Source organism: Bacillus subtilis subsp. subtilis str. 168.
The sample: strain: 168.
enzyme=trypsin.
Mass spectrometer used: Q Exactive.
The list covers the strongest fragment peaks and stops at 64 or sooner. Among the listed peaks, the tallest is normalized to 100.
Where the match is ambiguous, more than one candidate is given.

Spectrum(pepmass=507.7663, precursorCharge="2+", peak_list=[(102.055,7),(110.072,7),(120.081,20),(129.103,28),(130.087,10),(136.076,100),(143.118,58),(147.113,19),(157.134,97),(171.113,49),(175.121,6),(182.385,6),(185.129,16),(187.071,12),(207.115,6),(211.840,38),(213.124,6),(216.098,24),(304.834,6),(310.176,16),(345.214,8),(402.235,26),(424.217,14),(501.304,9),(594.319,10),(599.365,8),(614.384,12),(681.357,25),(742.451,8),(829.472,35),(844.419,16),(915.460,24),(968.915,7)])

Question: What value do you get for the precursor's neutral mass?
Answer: Using (m/z − 1.00728) × 2, the mass is 1013.518 Da.

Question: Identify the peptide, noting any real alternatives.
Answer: VAYSGINYK
Confidence: 99%

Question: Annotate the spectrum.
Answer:
129.103	y1-18
130.087	y1-17
136.076	immonium Y
143.118	a2
147.113	y1
171.113	b2
310.176	y2
424.217	y3
594.319	y5
681.357	y6
844.419	y7
915.460	y8

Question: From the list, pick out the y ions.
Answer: y1, y2, y3, y5, y6, y7 and y8.